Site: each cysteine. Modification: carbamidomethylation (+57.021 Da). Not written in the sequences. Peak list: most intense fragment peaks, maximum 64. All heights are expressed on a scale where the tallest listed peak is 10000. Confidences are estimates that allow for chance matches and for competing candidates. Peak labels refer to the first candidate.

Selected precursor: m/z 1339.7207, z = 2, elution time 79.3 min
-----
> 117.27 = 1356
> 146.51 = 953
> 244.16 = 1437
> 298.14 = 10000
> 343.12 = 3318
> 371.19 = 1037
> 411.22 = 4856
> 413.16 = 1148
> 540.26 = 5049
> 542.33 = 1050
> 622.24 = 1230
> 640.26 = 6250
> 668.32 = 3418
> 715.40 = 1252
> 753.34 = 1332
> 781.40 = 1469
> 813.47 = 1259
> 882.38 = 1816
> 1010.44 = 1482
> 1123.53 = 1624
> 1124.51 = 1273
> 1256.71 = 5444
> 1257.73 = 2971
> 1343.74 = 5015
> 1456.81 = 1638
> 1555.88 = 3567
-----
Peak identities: 244.16 = y2 +PK | 715.40 = y7 | 1256.71 = y12 | 1343.74 = y13 +S | 1555.88 = y15 +VL | 343.12 = b3 +[Acetyl]-NAD | 640.26 = b6 +PAE | 753.34 = b7 +L | 882.38 = b8 +E | 1010.44 = b9 +Q | 1123.53 = b10 +I | 622.24 = b6-18 | 298.14 = internal PAE | 371.19 = internal LEQ | 411.22 = internal PAEL | 413.16 = internal DPAE | 540.26 = internal PAELE | 542.33 = internal PAFIL | 668.32 = internal PAELEQ
Putative peptide: [Acetyl]-NADPAELEQIVLSPAFILAAESLPK
Estimated probability: 0.40

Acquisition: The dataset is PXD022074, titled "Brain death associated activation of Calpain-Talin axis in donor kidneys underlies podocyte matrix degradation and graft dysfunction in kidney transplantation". Source organism: Homo sapiens. The protease used was trypsin. The instrument was Q Exactive HF.